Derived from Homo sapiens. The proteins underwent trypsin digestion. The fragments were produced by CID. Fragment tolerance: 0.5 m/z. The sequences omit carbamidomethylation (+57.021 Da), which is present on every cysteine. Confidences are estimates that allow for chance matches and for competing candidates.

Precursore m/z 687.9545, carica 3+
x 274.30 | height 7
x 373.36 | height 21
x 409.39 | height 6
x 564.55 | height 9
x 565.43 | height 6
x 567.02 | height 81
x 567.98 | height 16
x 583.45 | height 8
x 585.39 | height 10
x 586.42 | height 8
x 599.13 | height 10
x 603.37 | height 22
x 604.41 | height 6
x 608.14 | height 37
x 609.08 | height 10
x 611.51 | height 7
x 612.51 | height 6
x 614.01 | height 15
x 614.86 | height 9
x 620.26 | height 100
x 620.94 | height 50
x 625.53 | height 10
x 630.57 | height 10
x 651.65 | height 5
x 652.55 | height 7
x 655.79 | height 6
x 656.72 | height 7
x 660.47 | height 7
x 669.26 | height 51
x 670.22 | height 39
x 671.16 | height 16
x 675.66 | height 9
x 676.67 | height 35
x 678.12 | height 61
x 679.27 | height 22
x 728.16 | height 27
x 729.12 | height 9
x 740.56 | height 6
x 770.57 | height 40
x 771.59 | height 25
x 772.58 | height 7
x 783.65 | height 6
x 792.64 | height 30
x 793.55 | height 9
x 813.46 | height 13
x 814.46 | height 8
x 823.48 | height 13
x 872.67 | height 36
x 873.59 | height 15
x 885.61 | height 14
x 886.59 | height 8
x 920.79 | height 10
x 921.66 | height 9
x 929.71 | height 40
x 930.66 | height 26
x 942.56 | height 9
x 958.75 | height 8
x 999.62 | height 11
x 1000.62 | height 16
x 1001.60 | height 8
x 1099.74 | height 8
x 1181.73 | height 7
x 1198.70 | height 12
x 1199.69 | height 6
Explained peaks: [(409.39, "y3 +FDK"), (813.46, "y6 +E[Methyl]TC"), (942.56, "y7 +E"), (620.26, "y10(2+) +PEA"), (728.16, "y12(2+) +SK"), (792.64, "y13(2+) +E"), (872.67, "y14(2+) +C"), (929.71, "y15(2+) +N"), (669.26, "y16(3+) +F"), (608.14, "b5"), (823.48, "b7 +SK"), (625.53, "b11(2+)"), (678.12, "b6-NH3"), (609.08, "b5 iso1"), (679.27, "b6-NH3 iso1"), (814.46, "y6 iso1")]
Top hit: GFNCESKPEAEE[Methyl]TCFDK [70%]; alternatively GFNCESKPE[Methyl]AEETCFDK [10%]; alternatively GFNCESKPEAEETCFD[Methyl]K [5%]
Organism: Homo sapiens